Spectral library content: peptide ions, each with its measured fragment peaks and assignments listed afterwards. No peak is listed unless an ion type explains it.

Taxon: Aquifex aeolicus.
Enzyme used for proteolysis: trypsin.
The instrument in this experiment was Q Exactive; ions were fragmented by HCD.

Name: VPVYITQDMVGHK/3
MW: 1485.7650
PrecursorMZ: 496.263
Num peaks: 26
169.13 100 a2
195.09 21 GH internal
197.13 88 b2
235.14 23 VY-CO internal
249.16 44 YI-CO internal
263.14 26 VY internal
277.15 18 YI internal
284.17 20 y2
296.20 12 b3
341.19 58 y3
360.19 79 PVY internal
440.26 60 y4
458.22 18 y8 2+
459.26 26 b4
463.24 20 y12 3+
473.28 32 PVYI internal
571.30 41 y5
572.34 15 b5
596.30 20 y10 2+
655.38 12 b6-H2O
686.33 78 y6
797.36 23 y7-NH3
814.39 27 y7
915.44 76 y8
1028.52 27 y9
1191.58 29 y10
Certainty: 99%

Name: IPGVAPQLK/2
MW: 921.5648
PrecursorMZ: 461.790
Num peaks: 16
155.08 12 PG internal
183.15 7 a2
211.14 5 b2
226.12 4 PQ internal
254.15 10 PGV internal
260.20 4 y2
325.19 8 PGVA internal
339.20 4 PQL internal
405.25 100 y8 2+
485.31 21 y4
550.30 3 PGVAPQ internal
556.35 17 y5
655.41 9 y6
663.39 4 b7
712.43 44 y7
809.49 18 y8
Certainty: 99%

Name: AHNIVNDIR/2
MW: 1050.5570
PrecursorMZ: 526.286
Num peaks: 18
175.12 17 y1
181.11 21 a2
209.10 83 b2
252.11 7 HN internal
271.18 4 y2-NH3
288.20 88 y2
305.14 4 b3-H2O
323.15 29 b3
436.23 9 b4
490.77 14 y8 2+
517.27 7 y4
518.27 9 b5-NH3
535.30 4 b5
616.34 23 y5
729.43 27 y6
764.37 7 b7
826.44 9 y7-NH3
843.47 100 y7
Certainty: 99%